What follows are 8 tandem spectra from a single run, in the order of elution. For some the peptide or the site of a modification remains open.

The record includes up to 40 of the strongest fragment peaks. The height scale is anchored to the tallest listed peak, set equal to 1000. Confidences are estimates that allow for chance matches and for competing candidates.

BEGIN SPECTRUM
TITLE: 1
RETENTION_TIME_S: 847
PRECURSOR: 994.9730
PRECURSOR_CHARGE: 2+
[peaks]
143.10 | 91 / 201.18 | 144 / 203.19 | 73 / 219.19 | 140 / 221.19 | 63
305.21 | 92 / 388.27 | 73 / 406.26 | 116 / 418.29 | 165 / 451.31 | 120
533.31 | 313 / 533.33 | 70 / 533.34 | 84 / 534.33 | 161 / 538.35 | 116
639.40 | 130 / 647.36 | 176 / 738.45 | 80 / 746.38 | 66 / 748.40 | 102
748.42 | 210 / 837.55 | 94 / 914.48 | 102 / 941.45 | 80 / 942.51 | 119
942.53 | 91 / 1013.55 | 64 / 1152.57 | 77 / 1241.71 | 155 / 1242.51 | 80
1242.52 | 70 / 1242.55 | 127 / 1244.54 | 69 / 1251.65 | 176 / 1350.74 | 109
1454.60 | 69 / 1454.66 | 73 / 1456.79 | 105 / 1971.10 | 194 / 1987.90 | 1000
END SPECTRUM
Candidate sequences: no reliable match
Neutral mass: 1987.931 Da

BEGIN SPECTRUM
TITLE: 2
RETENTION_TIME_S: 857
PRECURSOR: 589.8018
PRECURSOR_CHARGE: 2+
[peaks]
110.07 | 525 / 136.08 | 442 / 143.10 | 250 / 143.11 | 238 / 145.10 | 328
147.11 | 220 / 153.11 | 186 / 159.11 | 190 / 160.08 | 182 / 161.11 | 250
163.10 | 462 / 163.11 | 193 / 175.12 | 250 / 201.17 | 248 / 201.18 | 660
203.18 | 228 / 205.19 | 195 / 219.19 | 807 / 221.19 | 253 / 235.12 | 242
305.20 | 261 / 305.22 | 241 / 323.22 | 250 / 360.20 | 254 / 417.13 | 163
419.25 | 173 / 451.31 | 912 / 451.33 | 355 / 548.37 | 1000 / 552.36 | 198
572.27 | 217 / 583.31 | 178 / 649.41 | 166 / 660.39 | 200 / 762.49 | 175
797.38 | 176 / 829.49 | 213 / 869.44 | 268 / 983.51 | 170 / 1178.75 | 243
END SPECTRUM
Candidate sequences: unidentified
Neutral mass: 1177.589 Da

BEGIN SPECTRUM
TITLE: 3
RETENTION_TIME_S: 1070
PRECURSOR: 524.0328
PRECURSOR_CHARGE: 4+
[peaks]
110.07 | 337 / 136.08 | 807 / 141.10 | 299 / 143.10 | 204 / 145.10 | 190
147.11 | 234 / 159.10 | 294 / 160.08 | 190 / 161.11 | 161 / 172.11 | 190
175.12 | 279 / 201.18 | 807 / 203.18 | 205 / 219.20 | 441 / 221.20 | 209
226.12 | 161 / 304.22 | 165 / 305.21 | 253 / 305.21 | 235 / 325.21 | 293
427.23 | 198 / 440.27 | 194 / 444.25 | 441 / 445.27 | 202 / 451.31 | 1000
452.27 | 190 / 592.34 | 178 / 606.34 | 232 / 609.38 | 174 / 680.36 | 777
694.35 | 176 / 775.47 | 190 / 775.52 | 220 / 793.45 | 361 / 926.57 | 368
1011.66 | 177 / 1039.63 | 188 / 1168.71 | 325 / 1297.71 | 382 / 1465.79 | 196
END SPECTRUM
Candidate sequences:
* [+304.2054]-HNFSIGDVLPEEK[+304.2054] [very low]
Neutral mass: 2092.102 Da
Assignments: 110.07: H immonium, 305.21: whole tag, 451.31: y1

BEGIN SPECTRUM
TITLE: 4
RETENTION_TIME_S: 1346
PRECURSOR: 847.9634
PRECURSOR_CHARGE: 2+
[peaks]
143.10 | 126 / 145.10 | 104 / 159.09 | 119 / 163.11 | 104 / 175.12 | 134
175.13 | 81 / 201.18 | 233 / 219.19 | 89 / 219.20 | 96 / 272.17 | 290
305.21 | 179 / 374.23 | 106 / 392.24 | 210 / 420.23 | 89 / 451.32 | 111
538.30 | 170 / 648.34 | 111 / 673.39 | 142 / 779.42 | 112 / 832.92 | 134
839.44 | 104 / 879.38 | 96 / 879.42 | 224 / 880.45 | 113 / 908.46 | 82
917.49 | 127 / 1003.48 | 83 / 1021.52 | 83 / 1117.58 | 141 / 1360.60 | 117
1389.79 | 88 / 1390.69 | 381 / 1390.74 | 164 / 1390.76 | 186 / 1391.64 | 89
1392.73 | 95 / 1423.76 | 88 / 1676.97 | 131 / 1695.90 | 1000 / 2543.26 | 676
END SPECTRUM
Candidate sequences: none found
Neutral mass: 1693.912 Da

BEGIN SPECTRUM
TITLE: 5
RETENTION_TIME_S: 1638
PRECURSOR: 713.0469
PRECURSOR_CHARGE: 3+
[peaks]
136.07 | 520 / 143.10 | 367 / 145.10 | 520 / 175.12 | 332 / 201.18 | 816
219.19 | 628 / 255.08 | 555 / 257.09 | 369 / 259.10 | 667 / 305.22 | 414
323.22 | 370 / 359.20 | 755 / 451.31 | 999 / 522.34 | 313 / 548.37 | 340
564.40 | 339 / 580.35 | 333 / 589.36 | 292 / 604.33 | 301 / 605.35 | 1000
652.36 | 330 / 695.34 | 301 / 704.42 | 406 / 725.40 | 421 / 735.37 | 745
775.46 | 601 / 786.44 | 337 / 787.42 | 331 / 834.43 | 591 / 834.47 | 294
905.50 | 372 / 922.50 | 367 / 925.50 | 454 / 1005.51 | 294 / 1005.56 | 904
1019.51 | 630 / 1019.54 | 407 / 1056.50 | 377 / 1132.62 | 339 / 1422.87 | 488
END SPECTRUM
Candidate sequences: none found
Neutral mass: 2136.119 Da

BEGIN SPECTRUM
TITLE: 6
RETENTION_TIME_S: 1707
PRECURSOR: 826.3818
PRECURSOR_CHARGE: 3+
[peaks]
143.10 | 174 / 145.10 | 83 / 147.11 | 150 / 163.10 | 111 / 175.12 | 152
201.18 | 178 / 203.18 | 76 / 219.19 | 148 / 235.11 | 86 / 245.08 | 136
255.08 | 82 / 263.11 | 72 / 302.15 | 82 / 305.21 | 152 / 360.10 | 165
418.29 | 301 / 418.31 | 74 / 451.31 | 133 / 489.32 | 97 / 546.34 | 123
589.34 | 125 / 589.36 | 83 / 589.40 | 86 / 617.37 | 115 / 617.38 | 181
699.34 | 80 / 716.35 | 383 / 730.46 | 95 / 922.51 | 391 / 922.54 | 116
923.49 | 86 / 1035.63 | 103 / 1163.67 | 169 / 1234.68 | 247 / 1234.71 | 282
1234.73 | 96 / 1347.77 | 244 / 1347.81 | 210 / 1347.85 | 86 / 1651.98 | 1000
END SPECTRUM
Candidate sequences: unassigned
Neutral mass: 2476.124 Da

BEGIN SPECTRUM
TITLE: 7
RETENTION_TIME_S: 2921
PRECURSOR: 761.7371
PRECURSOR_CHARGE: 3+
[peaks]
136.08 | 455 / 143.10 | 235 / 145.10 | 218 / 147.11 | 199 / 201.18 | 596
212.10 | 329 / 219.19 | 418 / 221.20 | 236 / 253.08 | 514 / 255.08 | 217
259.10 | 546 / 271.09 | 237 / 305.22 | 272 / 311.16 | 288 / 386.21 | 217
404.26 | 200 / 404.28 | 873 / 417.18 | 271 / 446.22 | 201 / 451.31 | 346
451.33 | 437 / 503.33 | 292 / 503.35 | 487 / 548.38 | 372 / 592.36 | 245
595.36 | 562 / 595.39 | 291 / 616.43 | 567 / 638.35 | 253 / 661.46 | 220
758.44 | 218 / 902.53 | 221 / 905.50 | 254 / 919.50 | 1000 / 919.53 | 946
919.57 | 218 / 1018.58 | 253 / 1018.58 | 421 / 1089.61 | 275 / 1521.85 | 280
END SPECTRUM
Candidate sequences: no reliable match
Neutral mass: 2282.189 Da

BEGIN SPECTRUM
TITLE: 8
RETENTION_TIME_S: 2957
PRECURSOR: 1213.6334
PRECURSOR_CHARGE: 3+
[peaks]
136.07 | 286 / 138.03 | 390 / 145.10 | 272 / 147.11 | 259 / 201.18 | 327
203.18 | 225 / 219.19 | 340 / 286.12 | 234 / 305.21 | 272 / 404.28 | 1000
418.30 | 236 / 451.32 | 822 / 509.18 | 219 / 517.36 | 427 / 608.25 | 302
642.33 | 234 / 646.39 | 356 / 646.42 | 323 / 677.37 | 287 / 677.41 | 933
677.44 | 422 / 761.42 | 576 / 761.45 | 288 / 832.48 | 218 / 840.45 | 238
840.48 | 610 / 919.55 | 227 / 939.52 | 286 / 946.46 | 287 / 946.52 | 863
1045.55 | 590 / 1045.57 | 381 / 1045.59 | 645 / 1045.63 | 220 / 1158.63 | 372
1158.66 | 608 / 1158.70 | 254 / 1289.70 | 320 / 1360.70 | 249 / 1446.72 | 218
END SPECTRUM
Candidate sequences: none found
Neutral mass: 3637.878 Da

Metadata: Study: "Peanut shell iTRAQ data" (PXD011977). Derived from Arachis hypogaea. Recorded for this sample: run type: fraction series; material: shell; extract: high-pH reversed-phase peptide fraction; itraq channels: mixed treatment conditions. The proteins had been digested by trypsin. The instrument used was TripleTOF 5600.